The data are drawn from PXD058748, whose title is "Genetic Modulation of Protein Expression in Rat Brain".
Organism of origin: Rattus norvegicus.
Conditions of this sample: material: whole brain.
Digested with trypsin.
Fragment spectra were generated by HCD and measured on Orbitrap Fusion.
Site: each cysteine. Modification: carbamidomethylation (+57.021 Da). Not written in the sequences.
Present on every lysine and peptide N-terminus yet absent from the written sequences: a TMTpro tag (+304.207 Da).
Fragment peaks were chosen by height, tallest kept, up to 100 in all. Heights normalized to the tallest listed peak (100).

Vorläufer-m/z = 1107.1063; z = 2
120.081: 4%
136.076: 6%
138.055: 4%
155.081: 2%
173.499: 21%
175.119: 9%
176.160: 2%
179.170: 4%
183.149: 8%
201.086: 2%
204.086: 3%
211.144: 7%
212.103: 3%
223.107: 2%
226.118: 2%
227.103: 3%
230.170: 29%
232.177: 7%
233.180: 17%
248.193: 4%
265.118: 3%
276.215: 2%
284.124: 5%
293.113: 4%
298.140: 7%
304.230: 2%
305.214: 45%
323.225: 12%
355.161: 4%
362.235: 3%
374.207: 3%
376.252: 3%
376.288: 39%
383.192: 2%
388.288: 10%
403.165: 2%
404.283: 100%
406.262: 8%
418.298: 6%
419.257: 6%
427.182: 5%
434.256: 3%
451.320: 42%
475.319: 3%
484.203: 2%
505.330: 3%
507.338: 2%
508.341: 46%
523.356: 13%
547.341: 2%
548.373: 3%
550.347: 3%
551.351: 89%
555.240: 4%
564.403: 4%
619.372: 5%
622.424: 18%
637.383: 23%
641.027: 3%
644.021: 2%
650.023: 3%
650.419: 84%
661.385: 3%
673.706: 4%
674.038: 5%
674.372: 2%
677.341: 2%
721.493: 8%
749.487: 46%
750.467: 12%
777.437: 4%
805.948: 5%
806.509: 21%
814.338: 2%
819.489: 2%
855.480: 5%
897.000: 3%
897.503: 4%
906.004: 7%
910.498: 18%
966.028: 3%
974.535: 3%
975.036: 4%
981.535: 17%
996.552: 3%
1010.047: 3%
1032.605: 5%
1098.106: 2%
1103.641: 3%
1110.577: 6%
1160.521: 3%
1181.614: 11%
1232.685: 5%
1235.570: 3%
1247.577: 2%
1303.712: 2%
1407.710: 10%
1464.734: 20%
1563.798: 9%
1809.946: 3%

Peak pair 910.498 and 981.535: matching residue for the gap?
The peaks are 71.037 apart, matching alanine (A) with residue mass 71.037.

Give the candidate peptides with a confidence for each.
VFVVGPEAEACLEGK
Estimated confidence: 0.99

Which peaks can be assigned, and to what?
mz,ion
120.08,Imm-F
155.08,internal-GP
201.09,internal-EA
227.10,internal-PE
284.12,internal-GPE
298.14,internal-PEA
305.21,intact tag
355.16,internal-GPEA
376.29,a1
383.19,internal-VGPE
403.17,internal-CLE
404.28,b1
427.18,internal-PEAE
451.32,y1
508.34,y2
523.36,a2
551.35,b2
619.37,y3-H2O
622.42,a3
637.38,y3
650.42,b3
721.49,a4
749.49,b4
750.47,y4
806.51,b5
910.50,y5
981.54,y6
1032.61,b7
1098.11,precursor-H2O^2+
1103.64,b8
1110.58,y7
1181.61,y8
1232.69,b9
1303.71,b10
1407.71,y10
1464.73,y11
1563.80,y12
1809.95,y14

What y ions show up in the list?
y1, y2, y3, y4, y5, y6, y7, y8, y10, y11, y12 and y14.